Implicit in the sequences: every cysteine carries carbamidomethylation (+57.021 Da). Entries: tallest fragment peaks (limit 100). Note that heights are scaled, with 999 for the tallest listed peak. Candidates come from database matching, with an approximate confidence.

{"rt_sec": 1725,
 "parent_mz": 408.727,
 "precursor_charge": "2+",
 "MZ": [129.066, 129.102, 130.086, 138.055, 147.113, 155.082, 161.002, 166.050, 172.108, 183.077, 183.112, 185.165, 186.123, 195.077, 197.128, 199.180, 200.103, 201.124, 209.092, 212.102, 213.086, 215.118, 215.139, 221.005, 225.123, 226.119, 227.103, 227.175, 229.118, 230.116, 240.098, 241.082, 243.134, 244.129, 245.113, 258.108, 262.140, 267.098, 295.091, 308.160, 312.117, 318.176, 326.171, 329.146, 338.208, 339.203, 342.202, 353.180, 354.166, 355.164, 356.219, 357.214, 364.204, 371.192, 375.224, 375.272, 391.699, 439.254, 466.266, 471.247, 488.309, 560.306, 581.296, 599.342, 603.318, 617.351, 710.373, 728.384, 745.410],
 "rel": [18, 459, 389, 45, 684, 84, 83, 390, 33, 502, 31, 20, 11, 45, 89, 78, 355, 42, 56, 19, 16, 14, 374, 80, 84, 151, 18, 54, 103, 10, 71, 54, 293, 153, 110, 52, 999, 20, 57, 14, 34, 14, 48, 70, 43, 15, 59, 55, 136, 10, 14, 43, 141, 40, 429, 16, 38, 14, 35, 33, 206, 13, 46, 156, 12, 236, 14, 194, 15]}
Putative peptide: AQELLDK (prob. 99%)
Mods: none | Calculated mass: 815.4389 Da | Matched intensity: 79% | Cleavages seen: 6 of 6 | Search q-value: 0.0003 | Protein: Peptide ABC transporter, peptide-binding protein OppA (oppA, Q73NT1) | Observed mass: 815.439 Da | Residues whose order the peaks leave open: none
Fragment assignments:
129.10  y1-H2O
130.09  y1-NH3
147.11  y1
172.11  a2
183.08  b2-NH3
199.18  int(LL-CO)
200.10  b2
201.12  int(LD-CO)
215.14  int(EL-CO)
225.12  int(EL-H2O)
227.18  int(LL)
229.12  int(LD)
240.10  int(QE-H2O)
243.13  int(EL)
244.13  y2-H2O
245.11  y2-NH3
258.11  int(QE)
262.14  y2
312.12  b3-NH3
329.15  b3
338.21  int(ELL-H2O)
342.20  int(LLD)
353.18  int(QEL-H2O)
356.22  int(ELL)
357.21  y3-H2O
364.20  y6-H2O 2+
371.19  int(QEL)
375.22  y3
471.25  int(ELLD)
488.31  y4
599.34  y5-H2O
617.35  y5
728.38  y6-NH3
745.41  y6

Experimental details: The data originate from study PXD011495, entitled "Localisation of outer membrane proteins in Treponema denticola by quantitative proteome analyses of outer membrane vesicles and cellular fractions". Organism(s): Treponema denticola ATCC 35405. The sample: strain: ATCC 35405. The protein sample was treated with trypsin for digestion. Spectra were acquired on Q Exactive.